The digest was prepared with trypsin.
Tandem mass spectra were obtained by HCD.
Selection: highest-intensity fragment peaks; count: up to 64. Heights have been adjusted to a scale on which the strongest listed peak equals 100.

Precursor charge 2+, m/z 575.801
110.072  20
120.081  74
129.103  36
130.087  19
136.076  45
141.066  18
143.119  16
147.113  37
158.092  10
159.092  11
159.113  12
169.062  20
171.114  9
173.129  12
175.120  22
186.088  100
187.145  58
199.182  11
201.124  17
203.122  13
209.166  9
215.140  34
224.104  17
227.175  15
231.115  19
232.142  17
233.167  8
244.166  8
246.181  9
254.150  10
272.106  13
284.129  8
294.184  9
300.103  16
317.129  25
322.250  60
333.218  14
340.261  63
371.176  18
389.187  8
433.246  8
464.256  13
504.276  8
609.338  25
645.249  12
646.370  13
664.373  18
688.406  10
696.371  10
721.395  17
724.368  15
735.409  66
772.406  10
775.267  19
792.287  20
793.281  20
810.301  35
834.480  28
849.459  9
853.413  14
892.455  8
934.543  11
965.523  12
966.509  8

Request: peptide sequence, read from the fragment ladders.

Precursor neutral mass is 1149.587 Da (m/z 575.801, charge state 2+).

y ladder as read from the C-terminus, with water plus a proton (19.018) as the base:
y1 147.113: +128.095 = K
y2 246.181: +99.068 = V
y3 333.218: +87.037 = S
y4 464.256: +131.038 = M
y6 664.373: +200.117 = possibly L/I + S, or T + V
y7 735.409: +71.036 = A
y8 834.480: +99.071 = V
y9 965.523: +131.043 = M
What remains between the final y ion and the whole peptide (MH+)? 185.07 = possibly A + N, or G + Q

b ladder, read from the N-terminal end, beginning with a proton (1.007):
b2 186.088: +185.081 = possibly A + N, or G + Q
b3 317.129: +131.041 = M

Putting the steps together: {185.081}MVA{200.117}MSVK. This is not a full sequence.

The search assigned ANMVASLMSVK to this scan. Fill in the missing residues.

AN accounts for the 185.081 gap (calc. 185.080).
SL accounts for the 200.117 gap (calc. 200.116).
The whole peptide comes to 1149.589 Da, against 1149.587 measured.

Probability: 99%
Peak assignments: 129.103 is y1-H2O; 130.087 is y1-NH3; 147.113 is y1; 158.092 is a2; 169.062 is b2-NH3; 186.088 is b2; 246.181 is y2; 300.103 is b3-NH3; 317.129 is b3; 333.218 is y3; 389.187 is int(MVAS); 464.256 is y4; 664.373 is y6; 735.409 is y7; 834.480 is y8; 965.523 is y9